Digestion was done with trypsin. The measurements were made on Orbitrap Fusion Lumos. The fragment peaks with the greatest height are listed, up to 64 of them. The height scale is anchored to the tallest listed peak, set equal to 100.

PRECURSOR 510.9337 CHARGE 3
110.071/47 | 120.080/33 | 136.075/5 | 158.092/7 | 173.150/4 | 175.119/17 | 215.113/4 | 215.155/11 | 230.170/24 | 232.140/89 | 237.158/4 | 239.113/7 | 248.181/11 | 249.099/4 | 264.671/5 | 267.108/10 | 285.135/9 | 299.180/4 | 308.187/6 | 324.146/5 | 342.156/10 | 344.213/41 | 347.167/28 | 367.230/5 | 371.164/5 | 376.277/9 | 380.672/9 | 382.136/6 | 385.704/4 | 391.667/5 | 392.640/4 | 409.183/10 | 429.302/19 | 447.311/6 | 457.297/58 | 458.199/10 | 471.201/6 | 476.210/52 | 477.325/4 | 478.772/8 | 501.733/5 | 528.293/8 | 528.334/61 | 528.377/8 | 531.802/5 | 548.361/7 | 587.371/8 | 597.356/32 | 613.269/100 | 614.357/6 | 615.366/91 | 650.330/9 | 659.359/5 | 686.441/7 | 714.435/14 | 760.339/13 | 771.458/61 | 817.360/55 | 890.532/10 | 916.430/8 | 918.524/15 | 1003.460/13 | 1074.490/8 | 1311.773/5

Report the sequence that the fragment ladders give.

The precursor m/z of 510.9337 at charge 3+ translates to a neutral mass of 1529.779 Da.

y-ion series, C-terminus onward, starting at 19.018 (water plus a proton):
y1 175.119: +156.101 = R
y2 232.140: +57.021 = G
y3 347.167: +115.027 = D
y4 476.210: +129.043 = E
y5 613.269: +137.059 = H
y6 760.339: +147.070 = F
y7 817.360: +57.021 = G
y8 916.430: +99.070 = V
y9 1003.460: +87.030 = S
y10 1074.490: +71.030 = A
From the last y ion to the intact peptide (MH+): 456.30 = tentatively A + R, or L/I + N, or Q + V, after taking off the terminal +229.16, order unknown

b series from the N-terminal end, starting value H+ (1.007):
b1 344.213: +343.206 = N with the terminal +229.16
b2 457.297: +113.084 = L/I
b3 528.334: +71.037 = A
b4 615.366: +87.032 = S
b5 714.435: +99.069 = V
b6 771.458: +57.023 = G
b7 918.524: +147.066 = F

The spectrum is assigned to (tmt)-NIASVGFHEDGR, calculated mass 1529.779 Da. These steps cannot tell L from I.

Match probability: 99%
Fragment matches: immonium H (110.071), immonium F (120.080), y1-NH3 (158.092), y1 (175.119), y2-NH3 (215.113), whole tag (230.170), y2 (232.140), internal-HE-CO (239.113), internal-HE-H2O (249.099), internal-HE (267.108), internal-FH (285.135), internal-GFH (342.156), b1 (344.213), y3 (347.167), y6++ (380.672), internal-HED (382.136), y7++ (409.183), a2 (429.302), b2 (457.297), y4-H2O (458.199), internal-GFHE (471.201), y4 (476.210), b8++ (528.293), b3 (528.334), a4 (587.371), b4-H2O (597.356), y5 (613.269), b4 (615.366), b10++ (650.330), a5 (686.441), b5 (714.435), y6 (760.339), b6 (771.458), y7 (817.360), a7 (890.532), y8 (916.430), b7 (918.524), y9 (1003.460), y10 (1074.490)